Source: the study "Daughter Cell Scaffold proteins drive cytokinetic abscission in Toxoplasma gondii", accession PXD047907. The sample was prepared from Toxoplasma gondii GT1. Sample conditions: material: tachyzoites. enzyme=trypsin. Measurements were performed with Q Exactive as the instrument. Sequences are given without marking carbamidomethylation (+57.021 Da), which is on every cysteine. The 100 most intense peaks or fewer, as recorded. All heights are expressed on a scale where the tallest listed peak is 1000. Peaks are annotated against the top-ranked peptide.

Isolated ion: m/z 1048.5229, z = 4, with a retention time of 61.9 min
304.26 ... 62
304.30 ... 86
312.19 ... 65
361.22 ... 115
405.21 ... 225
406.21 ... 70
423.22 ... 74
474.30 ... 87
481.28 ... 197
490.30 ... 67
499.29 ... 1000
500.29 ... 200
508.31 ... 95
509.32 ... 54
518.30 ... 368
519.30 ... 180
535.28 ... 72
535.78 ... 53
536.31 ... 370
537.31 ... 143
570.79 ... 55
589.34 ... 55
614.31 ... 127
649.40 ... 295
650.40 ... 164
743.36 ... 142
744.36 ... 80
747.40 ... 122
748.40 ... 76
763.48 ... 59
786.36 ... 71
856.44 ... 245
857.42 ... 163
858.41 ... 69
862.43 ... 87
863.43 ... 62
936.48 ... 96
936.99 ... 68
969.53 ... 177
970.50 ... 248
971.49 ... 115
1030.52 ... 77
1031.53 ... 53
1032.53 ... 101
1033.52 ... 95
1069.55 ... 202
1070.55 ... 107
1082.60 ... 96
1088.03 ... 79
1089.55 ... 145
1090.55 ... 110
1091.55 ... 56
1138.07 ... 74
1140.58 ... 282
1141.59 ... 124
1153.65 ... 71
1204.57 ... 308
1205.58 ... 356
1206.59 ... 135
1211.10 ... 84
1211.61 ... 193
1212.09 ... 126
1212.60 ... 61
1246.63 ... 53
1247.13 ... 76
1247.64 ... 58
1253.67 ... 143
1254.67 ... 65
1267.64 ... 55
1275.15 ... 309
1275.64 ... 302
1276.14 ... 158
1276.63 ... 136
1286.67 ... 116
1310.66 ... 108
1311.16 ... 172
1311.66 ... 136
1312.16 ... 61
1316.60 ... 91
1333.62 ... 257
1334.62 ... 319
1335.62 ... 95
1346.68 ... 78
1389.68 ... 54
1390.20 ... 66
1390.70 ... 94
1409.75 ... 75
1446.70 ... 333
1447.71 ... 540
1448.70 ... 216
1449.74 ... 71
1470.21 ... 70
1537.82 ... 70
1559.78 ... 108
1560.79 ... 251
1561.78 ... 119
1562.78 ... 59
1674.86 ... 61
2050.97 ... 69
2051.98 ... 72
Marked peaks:
m/z 499.29: y5
m/z 614.31: y6
m/z 743.36: y7
m/z 856.44: y8
m/z 969.53: y9
m/z 1082.60: y10
m/z 1153.65: y11
m/z 1409.75: y13
m/z 1537.82: y14
m/z 1674.86: y15
m/z 1030.52: y18²⁺
m/z 1088.03: y19²⁺
m/z 1211.10: y21²⁺
m/z 1246.63: y22²⁺
m/z 1275.15: y23²⁺
m/z 1310.66: y24²⁺
m/z 1389.68: y26²⁺
m/z 786.36: b7
m/z 857.42: b8
m/z 970.50: b9
m/z 1069.55: b10
m/z 535.28: b10²⁺
m/z 1140.58: b11
m/z 570.79: b11²⁺
m/z 1253.67: b12
m/z 481.28: y5-H2O
m/z 1446.70: b27-H2O²⁺
m/z 500.29: y5 13C
m/z 535.78: b10²⁺ 13C
m/z 971.49: b9 13C
m/z 1141.59: b11 13C
m/z 1211.61: y21²⁺ 13C
m/z 1247.13: y22²⁺ 13C
m/z 1247.64: y22²⁺ 13C2
m/z 1254.67: b12 13C
m/z 1311.16: y24²⁺ 13C
m/z 1311.66: y24²⁺ 13C2
m/z 1312.16: y24²⁺ 13C3
Proposed peptides:
1) GKLEDDQALVALCSAAGAFVDAWQHQQQALILEDPGTPK: almost certain
Precursor error: -2.8 ppm; Share of listed intensity explained: 41%; Cleavages seen: 23 of 38; Order not shown by the fragments: G1-Q7, S14-A15, F19-V20, A22-Q24, P35-K39